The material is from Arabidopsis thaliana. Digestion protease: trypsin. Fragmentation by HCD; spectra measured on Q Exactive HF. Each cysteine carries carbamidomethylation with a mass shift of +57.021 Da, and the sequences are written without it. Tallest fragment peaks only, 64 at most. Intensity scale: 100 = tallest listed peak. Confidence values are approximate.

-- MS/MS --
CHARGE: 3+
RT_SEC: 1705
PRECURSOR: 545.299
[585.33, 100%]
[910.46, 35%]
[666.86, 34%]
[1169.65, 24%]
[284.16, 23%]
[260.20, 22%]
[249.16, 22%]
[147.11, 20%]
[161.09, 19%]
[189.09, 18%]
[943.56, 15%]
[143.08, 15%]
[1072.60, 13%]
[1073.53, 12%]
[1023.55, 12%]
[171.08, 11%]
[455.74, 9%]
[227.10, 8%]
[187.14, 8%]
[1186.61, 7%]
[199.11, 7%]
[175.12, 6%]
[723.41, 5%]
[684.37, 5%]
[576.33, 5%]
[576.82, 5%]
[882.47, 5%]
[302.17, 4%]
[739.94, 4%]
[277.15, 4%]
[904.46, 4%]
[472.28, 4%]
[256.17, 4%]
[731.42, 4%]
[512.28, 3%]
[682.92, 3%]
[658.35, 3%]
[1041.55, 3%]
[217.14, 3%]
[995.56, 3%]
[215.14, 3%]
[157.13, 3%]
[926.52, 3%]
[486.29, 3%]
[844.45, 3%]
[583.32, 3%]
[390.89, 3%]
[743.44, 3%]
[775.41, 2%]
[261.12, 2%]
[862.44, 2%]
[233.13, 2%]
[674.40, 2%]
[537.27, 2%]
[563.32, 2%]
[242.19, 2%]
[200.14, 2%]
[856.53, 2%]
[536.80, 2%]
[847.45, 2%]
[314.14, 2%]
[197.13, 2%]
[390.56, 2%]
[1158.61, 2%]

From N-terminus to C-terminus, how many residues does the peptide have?
14 residues in total.

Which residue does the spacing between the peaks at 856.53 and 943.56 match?
gap=87.03; residue=serine (S); residue mass=87.03

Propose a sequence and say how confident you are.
{"STLYPESIRTPEIK": "99%"}

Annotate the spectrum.
y1 147.11, a2 161.09, b2-H2O 171.08, int. TL-CO 187.14, b2 189.09, int. TL-H2O 197.13, int. TP 199.11, int. TL 215.14, int. PE 227.10, int. YP-CO 233.13, y2-H2O 242.19, int. LY-CO 249.16, y2 260.20, int. YP 261.12, int. LY 277.15, b3-H2O 284.16, b3 302.17, int. PES 314.14, y8++ 472.28, y4 486.29, y9++ 536.80, y10-H2O++ 576.33, y10-NH3++ 576.82, int. PESIR 583.32, y10++ 585.33, y11-NH3++ 658.35, y11++ 666.86, int. PESIRT 684.37, y12++ 723.41, y6 743.44, y7 856.53, y8-NH3 926.52, y8 943.56, y9 1072.60, y10 1169.65

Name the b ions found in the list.
b2 and b3.

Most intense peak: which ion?
The annotation at m/z 585.33 is y10++, which stands for the last 10 residues (PESIRTPEIK), charge 2+.

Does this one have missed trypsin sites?
After R9; 1 in total.

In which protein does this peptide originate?
11-beta-hydroxysteroid dehydrogenase 1A (HSD1, P0DKC5), residues 334 to 347 (shared; other genes: 1).